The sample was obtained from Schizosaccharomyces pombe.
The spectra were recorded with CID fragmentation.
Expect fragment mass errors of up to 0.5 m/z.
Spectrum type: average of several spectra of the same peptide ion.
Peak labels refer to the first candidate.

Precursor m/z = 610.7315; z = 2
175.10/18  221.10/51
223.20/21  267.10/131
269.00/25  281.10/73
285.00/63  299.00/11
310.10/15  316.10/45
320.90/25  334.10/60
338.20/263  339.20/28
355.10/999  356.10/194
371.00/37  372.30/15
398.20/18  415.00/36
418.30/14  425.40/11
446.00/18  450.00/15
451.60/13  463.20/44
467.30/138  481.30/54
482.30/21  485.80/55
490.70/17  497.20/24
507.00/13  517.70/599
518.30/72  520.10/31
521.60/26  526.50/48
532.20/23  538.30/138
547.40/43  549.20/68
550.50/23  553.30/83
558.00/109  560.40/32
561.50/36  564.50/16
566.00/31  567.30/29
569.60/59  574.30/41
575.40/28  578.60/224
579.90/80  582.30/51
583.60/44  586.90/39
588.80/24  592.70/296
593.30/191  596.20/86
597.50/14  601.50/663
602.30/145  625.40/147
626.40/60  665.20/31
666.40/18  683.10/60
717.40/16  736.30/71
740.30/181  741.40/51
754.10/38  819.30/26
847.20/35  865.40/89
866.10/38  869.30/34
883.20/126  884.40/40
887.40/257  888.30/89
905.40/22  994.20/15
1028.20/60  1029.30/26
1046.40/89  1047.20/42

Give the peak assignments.
y2 +YR (338.20), y3 +E (467.30), y4 +A (538.30), y5 +S (625.40), y6 +D (740.30), y7 +M(+15.99) (887.40), y8^2 +M(+15.99) (517.70), y9^2 +A (553.30), b3 +DAM(+15.99) (334.10), b4 +M(+15.99) (481.30), b5 +D (596.20), b8 +SAE (883.20), b9 +Y (1046.40), y7-18 (869.30), b3-18 (316.10), b4-18 (463.20), b6-18 (665.20), b7-18 (736.30), b8-18 (865.40), prec-18^2 (601.50), b4 iso1 (482.30), y5 iso1 (626.40), y6 iso1 (741.40), y7 iso1 (888.30)

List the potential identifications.
DAM(+15.99)M(+15.99)DSAEYR
P(correct): 0.99

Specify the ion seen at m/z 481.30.
The signal at m/z 481.30 is annotated b4: the first 4 residues (DAMM), charge 1+.

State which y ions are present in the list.
y2, y3, y4, y5, y6, y7, y8 and y9.

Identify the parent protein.
ATP synthase subunit J, mitochondrial (atp18, O13931), residues 36 to 45.